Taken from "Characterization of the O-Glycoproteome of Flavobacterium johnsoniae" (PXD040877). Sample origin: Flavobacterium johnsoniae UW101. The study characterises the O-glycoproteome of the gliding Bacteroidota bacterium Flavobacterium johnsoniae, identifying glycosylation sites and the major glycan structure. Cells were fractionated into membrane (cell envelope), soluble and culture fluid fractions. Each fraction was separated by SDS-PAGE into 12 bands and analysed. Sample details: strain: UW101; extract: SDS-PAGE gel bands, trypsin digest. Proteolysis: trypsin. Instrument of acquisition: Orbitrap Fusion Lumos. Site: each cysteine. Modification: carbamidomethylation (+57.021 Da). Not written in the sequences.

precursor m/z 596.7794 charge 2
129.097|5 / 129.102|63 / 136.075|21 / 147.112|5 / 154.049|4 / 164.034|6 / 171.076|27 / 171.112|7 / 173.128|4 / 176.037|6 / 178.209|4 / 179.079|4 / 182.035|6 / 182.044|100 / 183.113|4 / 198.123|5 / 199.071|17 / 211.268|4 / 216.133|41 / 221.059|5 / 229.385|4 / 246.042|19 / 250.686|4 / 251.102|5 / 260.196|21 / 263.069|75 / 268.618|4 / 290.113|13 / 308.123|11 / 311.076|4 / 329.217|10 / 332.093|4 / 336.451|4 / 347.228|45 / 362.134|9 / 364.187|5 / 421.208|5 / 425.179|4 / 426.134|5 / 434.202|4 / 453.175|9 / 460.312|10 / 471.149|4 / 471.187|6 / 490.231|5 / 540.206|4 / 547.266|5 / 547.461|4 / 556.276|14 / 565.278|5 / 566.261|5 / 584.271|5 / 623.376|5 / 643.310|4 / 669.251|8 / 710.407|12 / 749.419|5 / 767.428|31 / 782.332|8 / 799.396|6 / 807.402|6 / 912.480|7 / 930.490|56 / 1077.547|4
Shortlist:
1) DM(+15.99)YGSYISKL 99%
Modified residues: oxidation on M2
Molecular formula: C53H81N11O18S
Precursor error: -3.3 ppm
Explained intensity: 47%
Bonds covered: 7 of 9
Protein match: Mg-chelatase subunit ChlI-like protein (Fjoh_4336, A5FBS5)
Protein positions: 478-487
Residues the ladder does not order: D1-M2, K9-L10
Ions assigned:
* 260.196 = y2
* 347.228 = y3
* 460.312 = y4
* 623.376 = y5
* 710.407 = y6
* 767.428 = y7
* 930.490 = y8
* 263.069 = b2
* 426.134 = b3
* 329.217 = y3-H2O
* 749.419 = y7-H2O
* 912.480 = y8-H2O
* 199.071 = b2-CH4SO
* 362.134 = b3-CH4SO
* 669.251 = b6-CH4SO
* 782.332 = b7-CH4SO
* 290.113 = internal YGS-H2O
* 308.123 = internal YGS
* 364.187 = internal SYI
* 421.208 = internal GSYI
* 471.187 = internal YGSY
* 136.075 = immonium Y